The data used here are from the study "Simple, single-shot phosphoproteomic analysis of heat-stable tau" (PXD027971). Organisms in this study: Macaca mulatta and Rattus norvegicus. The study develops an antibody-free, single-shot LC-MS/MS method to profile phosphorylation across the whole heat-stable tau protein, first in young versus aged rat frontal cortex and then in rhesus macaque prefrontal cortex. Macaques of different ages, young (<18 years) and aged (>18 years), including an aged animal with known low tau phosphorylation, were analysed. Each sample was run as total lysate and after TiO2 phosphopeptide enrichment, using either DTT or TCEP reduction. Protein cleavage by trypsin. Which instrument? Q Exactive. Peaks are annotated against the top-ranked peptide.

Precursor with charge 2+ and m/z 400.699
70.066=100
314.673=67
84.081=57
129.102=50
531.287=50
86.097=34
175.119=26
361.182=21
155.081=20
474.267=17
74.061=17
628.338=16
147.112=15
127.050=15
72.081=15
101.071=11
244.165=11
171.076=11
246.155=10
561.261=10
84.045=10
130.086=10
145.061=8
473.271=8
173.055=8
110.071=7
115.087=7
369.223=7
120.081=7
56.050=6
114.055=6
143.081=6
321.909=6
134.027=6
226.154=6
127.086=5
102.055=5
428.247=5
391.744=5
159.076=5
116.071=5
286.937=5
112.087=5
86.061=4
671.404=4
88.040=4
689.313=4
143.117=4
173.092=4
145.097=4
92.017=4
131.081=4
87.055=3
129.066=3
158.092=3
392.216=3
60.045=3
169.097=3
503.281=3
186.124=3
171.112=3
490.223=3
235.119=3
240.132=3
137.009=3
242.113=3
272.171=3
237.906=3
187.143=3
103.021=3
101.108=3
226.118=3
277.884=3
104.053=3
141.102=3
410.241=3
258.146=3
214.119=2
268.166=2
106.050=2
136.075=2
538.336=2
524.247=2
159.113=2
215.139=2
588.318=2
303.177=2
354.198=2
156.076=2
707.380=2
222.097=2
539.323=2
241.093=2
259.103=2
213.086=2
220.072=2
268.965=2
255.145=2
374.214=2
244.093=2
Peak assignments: 70.066 imm. P | 84.045 imm. E-H2O | 86.097 imm. L/I | 88.040 imm. D | 102.055 imm. E | 112.087 imm. R-NH3 | 127.086 internal PG-CO | 143.117 internal GL-CO | 145.061 a(2) | 155.081 internal PG | 158.092 y(1)-NH3 | 171.112 internal GL | 173.055 b(2) | 175.119 y(1) | 213.086 internal DP | 242.113 a(3) | 268.166 internal PGL | 314.673 y(6)²⁺ | 361.182 y(3) | 474.267 y(4) | 531.287 y(5) | 628.338 y(6)
What it could be:
1. GDPGLGER | 0.99
Chemical formula: C32H53N11O13
Matched intensity: 47%
Bond coverage: 5 of 7
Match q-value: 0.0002